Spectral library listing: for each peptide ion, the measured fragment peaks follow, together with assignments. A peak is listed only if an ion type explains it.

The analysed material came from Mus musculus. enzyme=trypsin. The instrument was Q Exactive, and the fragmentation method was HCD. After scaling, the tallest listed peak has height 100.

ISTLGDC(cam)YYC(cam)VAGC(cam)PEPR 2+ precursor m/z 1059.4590
175.118=7.25 <y_1>
183.112=4.16 <b_2-H2O>
272.171=59.23 <y_2>
284.160=68.21 <b_3-H2O>
302.169=6.65 <b_3>
324.100=3.26 <internal C(cam)Y>
333.087=5.73 <internal GDC(cam)>
397.244=6.85 <b_4-H2O>
439.128=3.77 <internal DC(cam)Y>
498.266=59.91 <y_4>
658.295=24.85 <y_5>
715.317=76.56 <y_6>
786.356=100.00 <y_7>
885.422=30.93 <y_8>
1045.453=82.42 <y_9>
1208.519=79.20 <y_10>
1371.583=40.41 <y_11>
1531.610=50.93 <y_12>
1646.642=25.66 <y_13>
1703.665=78.08 <y_14>
Conf.: very high

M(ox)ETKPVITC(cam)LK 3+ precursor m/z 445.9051
102.055=5.12 <immonium E>
129.102=68.08 <y_1-H2O>
130.086=16.17 <y_1-NH3>
133.043=12.27 <immonium C(cam)>
147.112=24.39 <y_1>
249.090=8.48 <a_2>
259.072=3.63 <b_2-H2O>
260.196=21.06 <y_2>
261.141=2.60 <y_4^2>
277.084=8.39 <b_2>
325.223=2.29 <internal KPV>
357.160=6.13 <internal ITC(cam)-H2O>
375.169=10.54 <internal ITC(cam)>
378.134=2.43 <b_3>
415.743=11.66 <y_7^2>
420.227=20.45 <y_3>
424.572=45.55 <precursor-CH4SO^3>
440.227=2.38 <precursor-NH3^3>
442.231=5.19 <b_4-CH4SO>
479.794=2.52 <y_8^2>
521.275=100.00 <y_4>
585.830=7.23 <y_10-H2O^2>
616.349=4.33 <y_5-H2O>
634.357=58.97 <y_5>
638.347=4.66 <b_6-CH4SO>
702.346=6.87 <b_6>
733.426=11.28 <y_6>
830.478=37.47 <y_7>
Conf.: very high

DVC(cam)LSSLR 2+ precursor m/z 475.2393
72.081=24.57 <immonium V>
86.097=34.42 <immonium L/I>
88.040=6.06 <a_1>
112.087=3.62 <immonium R-NH3>
133.043=39.84 <immonium C(cam)>
158.093=1.71 <y_1-NH3>
173.128=2.36 <internal LS-CO>
175.119=23.51 <y_1>
183.112=2.45 <internal LS-H2O>
187.107=100.00 <a_2>
201.123=2.74 <internal LS>
215.102=13.61 <b_2>
246.127=19.70 <internal C(cam)L-CO>
274.120=2.88 <internal C(cam)L>
288.201=1.98 <y_2>
359.186=3.28 <y_6-H2O^2>
368.193=2.24 <y_6^2>
375.133=9.40 <b_3>
375.234=6.43 <y_3>
462.266=47.53 <y_4>
575.352=32.91 <y_5>
735.378=62.35 <y_6>
Conf.: very high

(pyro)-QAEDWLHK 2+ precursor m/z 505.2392
84.045=13.07 <a_1>
84.081=28.12 <immonium K-NH3>
86.097=100.00 <immonium L/I>
101.071=8.10 <immonium Q>
102.055=36.69 <immonium E>
110.071=23.97 <immonium H>
129.102=19.09 <y_1-H2O>
130.086=22.14 <y_1-NH3>
147.112=33.91 <y_1>
155.081=41.26 <a_2>
159.091=38.43 <immonium W>
183.076=26.44 <b_2>
245.077=9.46 <internal ED>
251.150=12.35 <internal LH>
266.160=18.19 <y_2-H2O>
284.123=2.72 <a_3>
284.171=45.02 <y_2>
292.170=2.95 <y_4^2>
312.117=8.95 <b_3>
349.683=10.08 <y_5^2>
397.255=19.19 <y_3>
405.201=16.83 <y_6-H2O^2>
414.202=3.05 <y_6^2>
427.145=11.22 <b_4>
437.228=3.46 <internal WLH>
496.238=6.96 <precursor-H2O^2>
552.258=3.03 <internal DWLH>
583.332=17.47 <y_4>
585.231=8.56 <a_5>
613.222=8.40 <b_5>
680.348=3.13 <y_5-H2O>
698.357=21.04 <y_5>
809.393=2.64 <y_6-H2O>
827.397=3.30 <y_6>
Conf.: very high

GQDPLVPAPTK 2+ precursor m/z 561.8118
84.045=5.79 <immonium Q-NH3>
84.081=6.60 <immonium K-NH3>
86.097=16.48 <immonium L/I>
88.040=1.66 <immonium D>
101.071=1.72 <immonium Q>
129.102=7.57 <y_1-H2O>
130.086=4.04 <y_1-NH3>
147.112=8.71 <y_1>
158.092=2.00 <a_2>
169.060=32.84 <b_2-NH3>
169.097=1.38 <internal PA>
183.149=11.95 <internal PL-CO>
185.091=1.60 <internal DP-CO>
186.087=47.80 <b_2>
199.107=2.20 <internal PT>
211.143=24.24 <internal PL>
213.086=2.13 <internal DP>
244.092=1.85 <internal QD>
248.160=1.48 <y_2>
283.105=3.35 <b_3-H2O>
284.086=23.91 <b_3-NH3>
301.113=20.31 <b_3>
310.211=11.30 <internal PLV>
326.169=16.60 <internal DPL>
327.204=5.83 <y_3-H2O>
345.212=45.58 <y_3>
367.199=2.44 <internal PAPT>
381.138=1.68 <b_4-NH3>
411.757=15.75 <y_8^2>
416.249=4.79 <y_4>
425.239=6.02 <internal DPLV>
478.302=2.36 <internal PLVPA>
495.292=4.52 <y_5-H2O>
511.250=1.86 <b_5>
513.302=100.00 <y_5>
610.313=4.93 <b_6>
612.369=20.56 <y_6>
725.456=8.83 <y_7>
822.505=49.98 <y_8>
937.533=19.35 <y_9>
Conf.: very high

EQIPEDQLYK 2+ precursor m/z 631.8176
102.055=9.64 <a_1>
129.102=5.43 <y_1-H2O>
130.086=3.35 <y_1-NH3>
136.076=2.91 <immonium Y>
147.113=8.83 <y_1>
199.108=3.52 <internal PE-CO>
227.101=4.89 <internal PE>
230.113=3.67 <a_2>
240.097=62.35 <b_2-H2O>
241.080=10.75 <b_2-NH3>
244.092=2.68 <internal DQ>
258.108=85.74 <b_2>
310.175=8.01 <y_2>
342.129=11.29 <internal PED>
353.181=3.91 <b_3-H2O>
357.175=4.53 <internal DQL>
371.192=4.13 <b_3>
373.135=1.15 <internal EDQ>
423.258=2.93 <y_3>
437.718=1.23 <y_7-H2O^2>
446.723=38.21 <y_7^2>
470.187=16.97 <internal PEDQ>
503.265=1.55 <y_8^2>
533.307=1.11 <y_4-H2O>
534.292=2.78 <y_4-NH3>
551.319=9.30 <y_4>
583.271=20.03 <internal PEDQL>
666.344=11.56 <y_5>
746.333=7.67 <internal PEDQLY>
795.391=8.89 <y_6>
874.424=1.06 <y_7-H2O>
875.414=2.89 <y_7-NH3>
892.439=100.00 <y_7>
1005.527=11.81 <y_8>
Conf.: very high